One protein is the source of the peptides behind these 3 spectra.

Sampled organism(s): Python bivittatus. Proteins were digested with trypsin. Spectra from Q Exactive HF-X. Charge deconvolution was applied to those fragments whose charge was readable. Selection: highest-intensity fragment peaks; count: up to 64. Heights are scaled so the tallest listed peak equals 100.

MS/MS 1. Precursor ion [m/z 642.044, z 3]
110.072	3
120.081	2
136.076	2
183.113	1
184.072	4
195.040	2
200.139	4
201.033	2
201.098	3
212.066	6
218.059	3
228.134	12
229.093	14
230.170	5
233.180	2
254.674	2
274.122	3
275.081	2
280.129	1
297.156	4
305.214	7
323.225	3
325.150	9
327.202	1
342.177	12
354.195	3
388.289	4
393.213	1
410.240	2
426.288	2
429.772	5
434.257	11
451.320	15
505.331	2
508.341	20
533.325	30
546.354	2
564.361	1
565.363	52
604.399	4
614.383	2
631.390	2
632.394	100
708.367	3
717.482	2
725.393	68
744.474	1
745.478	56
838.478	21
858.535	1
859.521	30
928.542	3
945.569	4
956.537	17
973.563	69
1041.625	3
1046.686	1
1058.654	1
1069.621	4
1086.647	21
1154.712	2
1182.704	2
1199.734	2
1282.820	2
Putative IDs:
1. [TMTpro]-EVVINNLLC[Carbamidomethyl]GGK[TMTpro] (prob. 0.99)
Peak annotations: 451.320 -> y1, 508.341 -> y2, 254.674 -> y2^2+, 565.363 -> y3, 725.393 -> y4, 838.478 -> y5, 434.257 -> b1, 533.325 -> b2, 632.394 -> b3, 745.478 -> b4, 859.521 -> b5, 973.563 -> b6, 1086.647 -> b7, 1199.734 -> b8, 708.367 -> y4-NH3, 614.383 -> b3-H2O, 956.537 -> b6-NH3, 1069.621 -> b7-NH3, 1182.704 -> b8-NH3, 505.331 -> a2, 604.399 -> a3, 717.482 -> a4, 945.569 -> a6, 1058.654 -> a7, 200.139 -> int IN-CO, 201.098 -> int NN-CO, 218.059 -> int C[Carbamidomethyl]G, 228.134 -> int IN, 229.093 -> int NN, 274.122 -> int LC[Carbamidomethyl], 275.081 -> int C[Carbamidomethyl]GG, 327.202 -> int VIN, 342.177 -> int INN, 305.214 -> tag ion

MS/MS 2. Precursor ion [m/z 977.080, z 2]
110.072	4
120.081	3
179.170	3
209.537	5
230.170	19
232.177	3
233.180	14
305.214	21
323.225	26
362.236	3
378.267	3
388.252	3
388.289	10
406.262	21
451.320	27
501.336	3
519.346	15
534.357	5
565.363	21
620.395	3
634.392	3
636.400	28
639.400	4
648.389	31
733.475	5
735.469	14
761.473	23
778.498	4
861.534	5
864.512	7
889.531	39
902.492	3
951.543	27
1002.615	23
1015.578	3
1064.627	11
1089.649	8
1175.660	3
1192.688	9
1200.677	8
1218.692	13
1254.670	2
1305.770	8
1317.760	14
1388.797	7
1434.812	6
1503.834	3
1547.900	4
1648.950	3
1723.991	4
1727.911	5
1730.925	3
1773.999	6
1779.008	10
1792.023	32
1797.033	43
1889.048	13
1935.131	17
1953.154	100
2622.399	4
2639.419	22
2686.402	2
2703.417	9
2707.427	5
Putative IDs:
1. [TMTpro]-TIELQISEVANK[TMTpro] (prob. 0.99)
Peak annotations: 451.320 -> y1, 565.363 -> y2, 636.400 -> y3, 735.469 -> y4, 864.512 -> y5, 951.543 -> y6, 1064.627 -> y7, 1192.688 -> y8, 1305.770 -> y9, 1434.812 -> y10, 1547.900 -> y11, 406.262 -> b1, 519.346 -> b2, 648.389 -> b3, 761.473 -> b4, 889.531 -> b5, 1002.615 -> b6, 1089.649 -> b7, 1218.692 -> b8, 1317.760 -> b9, 1388.797 -> b10, 1175.660 -> y8-NH3, 501.336 -> b2-H2O, 1200.677 -> b8-H2O, 378.267 -> a1, 620.395 -> a3, 733.475 -> a4, 861.534 -> a5, 1953.154 -> prec, 305.214 -> tag ion

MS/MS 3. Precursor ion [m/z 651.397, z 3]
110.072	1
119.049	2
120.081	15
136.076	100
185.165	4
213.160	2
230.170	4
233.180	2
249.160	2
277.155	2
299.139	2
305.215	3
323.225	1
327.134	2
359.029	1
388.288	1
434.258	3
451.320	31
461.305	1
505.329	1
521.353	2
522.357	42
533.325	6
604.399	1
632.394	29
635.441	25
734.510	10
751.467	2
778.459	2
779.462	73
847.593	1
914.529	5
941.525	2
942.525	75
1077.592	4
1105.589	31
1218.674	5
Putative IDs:
1. [TMTpro]-EVVFYYLVLAK[TMTpro] (prob. 0.99)
Peak annotations: 451.320 -> y1, 522.357 -> y2, 635.441 -> y3, 734.510 -> y4, 847.593 -> y5, 434.258 -> b1, 533.325 -> b2, 632.394 -> b3, 779.462 -> b4, 942.525 -> b5, 1105.589 -> b6, 1218.674 -> b7, 505.329 -> a2, 604.399 -> a3, 751.467 -> a4, 914.529 -> a5, 1077.592 -> a6, 185.165 -> int LV-CO, 213.160 -> int LV, 249.160 -> int YL-CO, 277.155 -> int YL, 299.139 -> int YY-CO, 327.134 -> int YY, 120.081 -> immonium F, 136.076 -> immonium Y, 305.215 -> tag ion

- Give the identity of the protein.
  Alpha-2-macroglobulin (LOC103057914, A0A9F5J5F3).

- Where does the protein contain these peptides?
  TIELQISEVANK (375-386), EVVFYYLVLAK (483-493), EVVINNLLCGGK (906-917).

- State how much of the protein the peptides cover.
  They account for 35 of the protein's 1463 residues (2%).